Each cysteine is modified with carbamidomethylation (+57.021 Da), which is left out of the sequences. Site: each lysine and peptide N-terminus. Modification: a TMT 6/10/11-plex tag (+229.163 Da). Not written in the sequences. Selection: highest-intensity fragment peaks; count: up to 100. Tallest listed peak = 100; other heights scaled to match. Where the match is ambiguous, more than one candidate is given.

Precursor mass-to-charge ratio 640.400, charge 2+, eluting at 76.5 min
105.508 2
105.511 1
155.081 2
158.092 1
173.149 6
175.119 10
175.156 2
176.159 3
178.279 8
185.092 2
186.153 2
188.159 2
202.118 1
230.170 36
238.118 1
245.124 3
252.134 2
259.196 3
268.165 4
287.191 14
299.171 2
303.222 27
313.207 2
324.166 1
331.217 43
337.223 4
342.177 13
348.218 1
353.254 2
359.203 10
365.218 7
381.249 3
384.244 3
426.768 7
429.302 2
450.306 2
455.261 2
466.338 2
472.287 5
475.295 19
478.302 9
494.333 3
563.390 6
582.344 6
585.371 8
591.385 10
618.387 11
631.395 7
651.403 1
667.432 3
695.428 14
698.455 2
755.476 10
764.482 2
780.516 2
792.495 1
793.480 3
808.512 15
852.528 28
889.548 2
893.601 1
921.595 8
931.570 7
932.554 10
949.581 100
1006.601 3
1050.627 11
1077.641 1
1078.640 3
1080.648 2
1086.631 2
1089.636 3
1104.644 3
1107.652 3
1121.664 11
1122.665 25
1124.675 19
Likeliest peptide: TPPGILLPSR
Estimated probability: 0.99
Mods: only the fixed ones | Calculated monoisotopic mass: 1278.7863 Da | Explained intensity: 71% | Bond coverage: 8 of 9 | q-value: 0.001 | Precursor neutral mass: 1278.785 Da | Order taken from the database: P8-S9
Peak annotations:
- int PG, 155.081
- y1-17, 158.092
- y1, 175.119
- int PS, 185.092
- intact tag, 230.170
- y2-17, 245.124
- int PPG, 252.134
- int PGI, 268.165
- a1, 303.222
- b1, 331.217
- y3-17, 342.177
- y3, 359.203
- int PPGI, 365.218
- int PGIL, 381.249
- y8^2, 426.768
- y4-17, 455.261
- y4, 472.287
- y9^2, 475.295
- int PPGIL, 478.302
- int PGILL, 494.333
- b4, 582.344
- y5, 585.371
- int PPGILL, 591.385
- precursor-18^2, 631.395
- a5, 667.432
- b5, 695.428
- y6, 698.455
- y7, 755.476
- a6, 780.516
- b6, 808.512
- y8, 852.528
- a7, 893.601
- b7, 921.595
- y9-18, 931.570
- y9-17, 932.554
- y9, 949.581

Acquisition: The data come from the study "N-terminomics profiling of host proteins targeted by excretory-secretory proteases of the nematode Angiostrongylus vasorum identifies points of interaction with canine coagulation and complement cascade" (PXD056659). The study's record names Canis lupus familiaris and Angiostrongylus vasorum. Conditions of this sample: material: serum; health: healthy; tmt channels: Angiostrongylus vasorum ESP-treated and PBS control, 5 dogs each; extract: post-polymer N-terminal peptides (TAILS). Enzymatic digestion was performed using trypsin. Note that the data were acquired on Orbitrap Fusion Lumos with HCD fragmentation.